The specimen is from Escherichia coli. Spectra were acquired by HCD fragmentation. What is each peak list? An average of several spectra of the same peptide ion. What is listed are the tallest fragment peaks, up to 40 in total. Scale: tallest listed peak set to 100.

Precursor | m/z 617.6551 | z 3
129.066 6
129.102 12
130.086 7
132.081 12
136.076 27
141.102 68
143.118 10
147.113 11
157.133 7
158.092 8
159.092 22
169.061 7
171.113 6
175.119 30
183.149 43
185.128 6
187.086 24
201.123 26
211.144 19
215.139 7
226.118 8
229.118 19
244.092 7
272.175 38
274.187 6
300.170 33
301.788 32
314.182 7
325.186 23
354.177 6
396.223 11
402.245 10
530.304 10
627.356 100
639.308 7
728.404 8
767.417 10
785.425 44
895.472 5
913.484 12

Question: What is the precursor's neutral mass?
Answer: Using (m/z − 1.00728) × 3, the mass is 1849.943 Da.

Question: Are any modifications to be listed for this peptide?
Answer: No modification to report.

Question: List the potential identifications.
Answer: LWPINADQQGTPQQVR
Estimated confidence: near certain

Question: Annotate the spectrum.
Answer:
y1 +R: 175.119
y2 +V: 274.187
y3 +Q: 402.245
y4 +Q: 530.304
y5 +P: 627.356
y5++: 314.182
y6 +T: 728.404
y7 +G: 785.425
y8 +Q: 913.484
b2 +LW: 300.170
y1-NH3: 158.092
y7-H2O: 767.417
y8-H2O: 895.472
a2: 272.175
PI-CO internal: 183.149
PI internal: 211.144
PQ internal: 226.118
DQ internal: 244.092
PIN internal: 325.186
PQQ internal: 354.177
PINA internal: 396.223
PINADQ internal: 639.308
imm. W: 159.092

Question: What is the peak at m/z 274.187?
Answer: For m/z 274.187, the assignment is y2: the last 2 residues (VR), charge 1+.

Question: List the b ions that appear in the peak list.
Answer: b2.

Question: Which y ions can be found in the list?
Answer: y1, y2, y3, y4, y5, y6, y7 and y8.

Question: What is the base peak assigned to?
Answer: The signal at m/z 627.356 is annotated y5: the last 5 residues (PQQVR), charge 1+.